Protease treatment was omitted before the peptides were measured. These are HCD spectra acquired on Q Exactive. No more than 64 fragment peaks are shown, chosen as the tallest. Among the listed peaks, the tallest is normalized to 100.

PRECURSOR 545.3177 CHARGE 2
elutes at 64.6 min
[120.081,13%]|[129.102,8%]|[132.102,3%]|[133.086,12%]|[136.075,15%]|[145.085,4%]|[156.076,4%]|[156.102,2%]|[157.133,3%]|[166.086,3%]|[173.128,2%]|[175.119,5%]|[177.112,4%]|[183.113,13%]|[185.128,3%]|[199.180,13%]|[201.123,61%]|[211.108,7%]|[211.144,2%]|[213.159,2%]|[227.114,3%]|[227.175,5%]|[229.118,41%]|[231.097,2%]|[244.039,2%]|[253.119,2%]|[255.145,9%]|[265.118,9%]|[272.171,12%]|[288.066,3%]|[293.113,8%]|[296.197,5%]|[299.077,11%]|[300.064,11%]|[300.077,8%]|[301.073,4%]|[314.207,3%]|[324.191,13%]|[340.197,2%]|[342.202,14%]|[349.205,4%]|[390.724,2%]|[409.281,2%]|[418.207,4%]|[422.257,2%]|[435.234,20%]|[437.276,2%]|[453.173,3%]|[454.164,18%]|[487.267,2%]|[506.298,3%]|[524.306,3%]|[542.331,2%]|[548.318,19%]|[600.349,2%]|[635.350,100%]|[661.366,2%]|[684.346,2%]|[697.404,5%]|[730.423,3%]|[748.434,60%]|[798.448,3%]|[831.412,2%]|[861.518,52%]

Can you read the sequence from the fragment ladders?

The neutral mass calculated from the precursor m/z 545.3177 and charge 2+ is 1088.621 Da.

The y-ion series, read from the C-terminus, with a start of 19.018 (water plus a proton):
y1 175.119: +156.101 = R
y2 272.171: +97.052 = P
y3 435.234: +163.063 = Y
y4 548.318: +113.084 = L/I
y5 635.350: +87.032 = S
y6 748.434: +113.084 = L/I
y7 861.518: +113.084 = L/I
Gap from the last y ion to MH+: 228.11 = a gap that could be D + L/I, or E + V, or M + P

For the b series, read from the N-terminus and start from a proton (1.007):
b2 229.118: +228.111 = a gap that could be D + L/I, or E + V, or M + P
b3 342.202: +113.084 = L/I

Result: <228.111>LLSLYPR, incomplete where a mass is shown. L is written for L/I.

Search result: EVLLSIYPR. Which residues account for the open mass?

The gap of 228.111 is EV, calculated 228.111.
The whole peptide comes to 1088.623 Da, against 1088.621 measured.

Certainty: 0.99
Fragment annotation: imm. Y at 136.075, y1+ at 175.119, LL-CO internal at 199.180, a2+ at 201.123, b2-H2O+ at 211.108, VL internal at 213.159, LL internal at 227.175, b2+ at 229.118, y2-NH3+ at 255.145, y2+ at 272.171, a3+ at 314.207, b3-H2O+ at 324.191, b3+ at 342.202, y3-NH3+ at 418.207, y7-H2O++ at 422.257, y3+ at 435.234, b4-H2O+ at 437.276, b5-H2O+ at 524.306, y4+ at 548.318, y5+ at 635.350, y6-H2O+ at 730.423, y6+ at 748.434, y7+ at 861.518